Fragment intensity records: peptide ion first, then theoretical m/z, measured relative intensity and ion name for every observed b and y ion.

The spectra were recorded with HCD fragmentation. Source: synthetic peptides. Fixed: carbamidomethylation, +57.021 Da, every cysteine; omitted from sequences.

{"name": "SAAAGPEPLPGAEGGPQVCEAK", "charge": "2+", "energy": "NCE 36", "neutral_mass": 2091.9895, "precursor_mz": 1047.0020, "peaks": [[147.113,40,"y1"],[159.076,130,"b2"],[218.150,110,"y2"],[230.114,250,"b3"],[301.151,50,"b4"],[347.193,40,"y3"],[358.172,50,"b5"],[455.225,20,"b6"],[507.223,320,"y4"],[584.267,50,"b7"],[606.292,150,"y5"],[650.304,350,"y13++"],[734.350,10,"y6"],[755.372,10,"y15++"],[794.404,60,"b9"],[831.403,260,"y7"],[888.424,160,"y8"],[945.446,410,"y9"],[1074.488,140,"y10"],[1145.526,90,"y11"],[1202.547,170,"y12"],[1299.600,999,"y13"],[1412.684,50,"y14"],[1509.737,190,"y15"],[1735.832,10,"y17"]]}

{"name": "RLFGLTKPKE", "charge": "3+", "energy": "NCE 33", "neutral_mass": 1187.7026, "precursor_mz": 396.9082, "peaks": [[148.060,140,"y1"],[251.155,20,"y4++"],[270.192,290,"b2"],[276.155,150,"y2"],[301.679,20,"y5++"],[373.208,609,"y3"],[417.261,130,"b3"],[474.282,999,"b4"],[501.303,150,"y4"],[521.332,20,"b9++"],[587.366,180,"b5"],[602.351,130,"y5"],[688.414,70,"b6"],[715.435,20,"y6"],[816.509,130,"b7"]]}

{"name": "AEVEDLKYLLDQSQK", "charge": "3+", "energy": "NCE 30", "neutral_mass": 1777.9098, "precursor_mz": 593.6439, "peaks": [[147.113,150,"y1"],[201.087,619,"b2"],[275.171,50,"y2"],[300.155,100,"b3"],[359.690,20,"y6++"],[362.203,110,"y3"],[490.262,160,"y4"],[561.811,80,"y9++"],[605.289,250,"y5"],[618.353,190,"y10++"],[675.867,200,"y11++"],[718.373,300,"y6"],[740.388,490,"y12++"],[785.404,20,"b7"],[789.922,999,"y13++"],[831.457,200,"y7"],[854.444,150,"y14++"],[948.467,60,"b8"],[994.520,320,"y8"],[1122.615,80,"y9"],[1350.726,20,"y11"]]}

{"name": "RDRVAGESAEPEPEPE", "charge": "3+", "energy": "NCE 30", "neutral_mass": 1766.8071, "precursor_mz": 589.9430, "peaks": [[148.060,30,"y1"],[245.113,939,"y2"],[272.135,20,"b2"],[392.707,10,"b7++"],[471.209,30,"y4"],[471.741,10,"b9++"],[536.263,180,"b10++"],[584.789,20,"b11++"],[649.310,509,"b12++"],[697.837,50,"b13++"],[762.358,999,"b14++"],[1071.518,10,"b10"]]}

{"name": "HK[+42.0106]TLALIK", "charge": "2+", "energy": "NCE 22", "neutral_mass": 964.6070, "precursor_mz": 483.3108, "peaks": [[147.113,649,"y1"],[260.197,300,"y2"],[308.172,659,"b2"],[353.716,80,"b6++"],[373.281,60,"y3"],[409.219,20,"b3"],[410.258,70,"b7++"],[414.781,40,"y7++"],[557.402,40,"y5"],[593.341,270,"b5"],[658.450,739,"y6"],[706.425,999,"b6"],[819.509,829,"b7"],[828.555,569,"y7"]]}

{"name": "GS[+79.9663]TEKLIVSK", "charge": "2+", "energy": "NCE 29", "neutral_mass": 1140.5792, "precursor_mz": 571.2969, "peaks": [[147.113,450,"y1"],[234.145,999,"y2"],[333.213,370,"y3"],[446.297,240,"y4"],[459.287,140,"y8++"],[498.244,30,"b9++"],[559.381,310,"y5"],[687.476,300,"y6"],[816.519,250,"y7"]]}

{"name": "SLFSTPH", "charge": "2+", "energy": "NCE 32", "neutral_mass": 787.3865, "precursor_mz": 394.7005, "peaks": [[156.077,390,"y1"],[201.123,310,"b2"],[253.130,999,"y2"],[354.177,80,"y3"],[441.209,170,"y4"],[588.278,290,"y5"]]}

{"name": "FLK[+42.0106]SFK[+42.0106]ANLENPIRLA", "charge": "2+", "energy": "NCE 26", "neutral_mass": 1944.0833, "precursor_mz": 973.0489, "peaks": [[359.240,310,"y3"],[431.265,739,"b3"],[518.297,100,"b4"],[569.377,839,"y5"],[683.420,450,"y6"],[812.462,390,"y7"],[835.471,120,"b6"],[842.973,350,"y14++"],[871.983,240,"b14++"],[906.508,110,"b7"],[925.547,240,"y8"],[1039.589,599,"y9"],[1110.627,949,"y10"],[1133.635,110,"b9"],[1262.678,80,"b10"],[1280.732,500,"y11"],[1427.801,350,"y12"],[1514.833,999,"y13"]]}